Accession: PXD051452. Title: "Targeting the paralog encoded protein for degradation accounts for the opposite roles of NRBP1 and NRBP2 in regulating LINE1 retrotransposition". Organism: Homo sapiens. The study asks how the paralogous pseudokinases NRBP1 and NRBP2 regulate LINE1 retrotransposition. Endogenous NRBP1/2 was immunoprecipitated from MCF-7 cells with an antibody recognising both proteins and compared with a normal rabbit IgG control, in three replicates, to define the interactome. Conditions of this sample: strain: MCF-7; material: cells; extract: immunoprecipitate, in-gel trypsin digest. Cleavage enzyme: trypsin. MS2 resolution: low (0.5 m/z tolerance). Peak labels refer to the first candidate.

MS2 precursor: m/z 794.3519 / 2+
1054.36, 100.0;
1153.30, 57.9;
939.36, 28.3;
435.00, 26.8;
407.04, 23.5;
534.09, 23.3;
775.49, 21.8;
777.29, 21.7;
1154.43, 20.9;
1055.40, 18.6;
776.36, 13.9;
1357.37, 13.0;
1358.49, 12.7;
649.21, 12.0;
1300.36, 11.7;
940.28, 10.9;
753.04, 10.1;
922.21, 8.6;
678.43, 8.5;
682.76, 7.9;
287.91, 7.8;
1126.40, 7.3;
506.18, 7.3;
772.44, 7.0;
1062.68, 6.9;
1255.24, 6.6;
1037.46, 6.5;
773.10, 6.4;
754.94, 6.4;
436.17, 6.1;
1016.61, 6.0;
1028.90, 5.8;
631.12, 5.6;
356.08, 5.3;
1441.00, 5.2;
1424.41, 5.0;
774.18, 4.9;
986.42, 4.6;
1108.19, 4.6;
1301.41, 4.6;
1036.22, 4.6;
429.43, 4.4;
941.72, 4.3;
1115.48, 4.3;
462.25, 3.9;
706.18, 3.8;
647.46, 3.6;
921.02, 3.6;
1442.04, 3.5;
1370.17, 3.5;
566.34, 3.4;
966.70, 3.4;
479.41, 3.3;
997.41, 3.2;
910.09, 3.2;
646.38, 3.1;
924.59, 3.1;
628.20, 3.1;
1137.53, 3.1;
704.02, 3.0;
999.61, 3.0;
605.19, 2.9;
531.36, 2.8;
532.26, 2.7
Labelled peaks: y4 462.25 | y8 939.36 | y9 +D 1054.36 | y10 +V 1153.30 | y11 +F 1300.36 | y12 +G 1357.37 | y13++ +F 753.04 | b3 +[+26.0157]-GFG 287.91 | b4 +F 435.00 | b5 +V 534.09 | b6 +D 649.21 | b8 +FN 910.09 | b9 +S 997.41 | b10 +E 1126.40 | b11 +E 1255.24 | y8-NH3 922.21 | y9-H2O 1036.22 | b6-H2O 631.12 | b10-H2O 1108.19 | b13-NH3 1424.41 | a4 407.04 | a5 506.18 | b4 iso1 436.17 | y8 iso1 940.28 | y9 iso1 1055.40 | y10 iso1 1154.43 | y11 iso1 1301.41 | y12 iso1 1358.49
Peptide call: [+26.0157]-GFGFVDFNSEEDAK
Confidence in the match: good
Next best: none
Explained intensity: 68%; Backbone bonds with an ion: 10 of 13; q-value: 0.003; From protein: Nucleolin (NCL, P19338); Protein positions: 611-624; Protein's organism: Homo sapiens; Stretches of unproven order: F7-N8, D12-K14